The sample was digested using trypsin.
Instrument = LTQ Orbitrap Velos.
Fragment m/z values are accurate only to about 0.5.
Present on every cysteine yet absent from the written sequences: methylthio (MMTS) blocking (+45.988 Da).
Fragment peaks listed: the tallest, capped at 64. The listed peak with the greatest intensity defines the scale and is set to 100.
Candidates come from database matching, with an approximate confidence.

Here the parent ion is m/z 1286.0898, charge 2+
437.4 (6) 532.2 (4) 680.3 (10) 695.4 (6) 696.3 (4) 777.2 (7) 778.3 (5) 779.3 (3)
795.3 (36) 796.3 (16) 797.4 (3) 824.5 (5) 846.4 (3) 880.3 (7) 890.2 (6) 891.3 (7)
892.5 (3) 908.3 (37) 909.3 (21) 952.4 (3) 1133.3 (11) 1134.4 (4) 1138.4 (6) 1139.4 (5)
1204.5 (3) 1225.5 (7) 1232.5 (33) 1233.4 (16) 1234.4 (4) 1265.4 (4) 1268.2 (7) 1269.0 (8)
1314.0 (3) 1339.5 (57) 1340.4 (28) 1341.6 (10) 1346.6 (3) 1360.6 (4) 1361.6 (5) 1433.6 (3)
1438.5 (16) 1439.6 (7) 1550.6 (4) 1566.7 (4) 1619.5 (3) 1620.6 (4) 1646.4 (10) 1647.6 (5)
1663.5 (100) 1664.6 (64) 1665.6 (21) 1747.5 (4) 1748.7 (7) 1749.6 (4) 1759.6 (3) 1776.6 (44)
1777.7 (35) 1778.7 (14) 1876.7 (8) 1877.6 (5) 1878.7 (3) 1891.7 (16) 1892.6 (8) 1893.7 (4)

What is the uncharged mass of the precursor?
Take the m/z, subtract 1.00728, multiply what remains by 2, and you get 2570.165 Da.

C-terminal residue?
Arginine, R.

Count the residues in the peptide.
Its length is 22 residues.

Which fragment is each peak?
532.2 = y4 | 695.4 = y5 | 952.4 = y7 | 1138.4 = y8 | 1225.5 = y9 | 1339.5 = y11 | 1438.5 = y12 | 1566.7 = y13 | 1663.5 = y14 | 1776.6 = y15 | 1891.7 = y16 | 680.3 = b6 | 795.3 = b7 | 908.3 = b8 | 1133.3 = b10 | 1232.5 = b11 | 1346.6 = b13 | 1433.6 = b14 | 1619.5 = b15 | 1747.5 = b16 | 1876.7 = b17 | 1265.4 = y10-NH3 | 1759.6 = y15-NH3 | 777.2 = b7-H2O | 890.2 = b8-H2O | 891.3 = b8-NH3 | 880.3 = a8 | 1204.5 = a11 | 796.3 = b7 isotope | 892.5 = b8-NH3 isotope | 909.3 = b8 isotope | 1134.4 = b10 isotope | 1139.4 = y8 isotope | 1233.4 = b11 isotope | 1340.4 = y11 isotope | 1439.6 = y12 isotope | 1664.6 = y14 isotope | 1777.7 = y15 isotope | 1877.6 = b17 isotope | 1892.6 = y16 isotope

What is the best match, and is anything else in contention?
* HIADQDDLPQVGGSWQEYIDER 0.99

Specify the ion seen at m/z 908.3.
The identity of the m/z 908.3 peak is b8: the first 8 residues (HIADQDDL), charge 1+.

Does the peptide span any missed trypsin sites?
Zero.